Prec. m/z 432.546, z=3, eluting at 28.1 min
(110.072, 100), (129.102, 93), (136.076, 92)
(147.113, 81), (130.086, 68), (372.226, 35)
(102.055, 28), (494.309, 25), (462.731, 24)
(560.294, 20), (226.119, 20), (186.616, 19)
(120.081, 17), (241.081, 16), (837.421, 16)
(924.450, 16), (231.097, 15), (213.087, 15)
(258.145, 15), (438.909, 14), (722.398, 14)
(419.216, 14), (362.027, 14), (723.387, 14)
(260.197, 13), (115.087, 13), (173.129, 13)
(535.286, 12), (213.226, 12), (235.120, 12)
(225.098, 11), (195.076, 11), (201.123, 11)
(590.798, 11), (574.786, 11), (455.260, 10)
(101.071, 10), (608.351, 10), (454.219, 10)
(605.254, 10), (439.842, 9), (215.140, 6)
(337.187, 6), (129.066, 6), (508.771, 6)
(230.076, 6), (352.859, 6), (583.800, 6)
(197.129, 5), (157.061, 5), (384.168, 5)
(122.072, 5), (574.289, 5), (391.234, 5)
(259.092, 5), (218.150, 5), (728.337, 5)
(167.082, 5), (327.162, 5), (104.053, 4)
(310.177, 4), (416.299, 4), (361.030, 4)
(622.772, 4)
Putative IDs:
1. EEISDNNPHLK (99%)
Modified residues: none | Elemental formula: C54H86N16O21 | Matched intensity: 56% | Cleavages seen: 9 of 10 | Source protein: GrpE protein homolog (Grpel1, Q3UTB8) | Residues: 128-138 | Species: Mus musculus | Residues the ladder does not order: P8-H9
Fragment assignments: 102.055 (a1), 110.072 (imm. H), 129.102 (y1-H2O), 130.086 (y1-NH3), 147.113 (y1), 173.129 (IS-CO internal), 201.123 (IS internal), 230.076 (DN internal), 231.097 (a2), 235.120 (PH internal), 241.081 (b2-H2O), 259.092 (b2), 260.197 (y2), 419.216 (y7 2+), 454.219 (y8-NH3 2+), 462.731 (y8 2+), 494.309 (y4), 574.786 (y10-H2O 2+), 583.800 (y10 2+), 608.351 (y5), 722.398 (y6), 837.421 (y7), 924.450 (y8)

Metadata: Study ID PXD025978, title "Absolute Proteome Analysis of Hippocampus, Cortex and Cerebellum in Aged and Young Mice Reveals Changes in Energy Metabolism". Organism: Mus musculus. The sample: strain: C57BL/10J; extract: SDS lysate, MED FASP LysC and trypsin digest. The proteins underwent trypsin digestion. Instrument used: Q Exactive HF. Fragmentation used: HCD.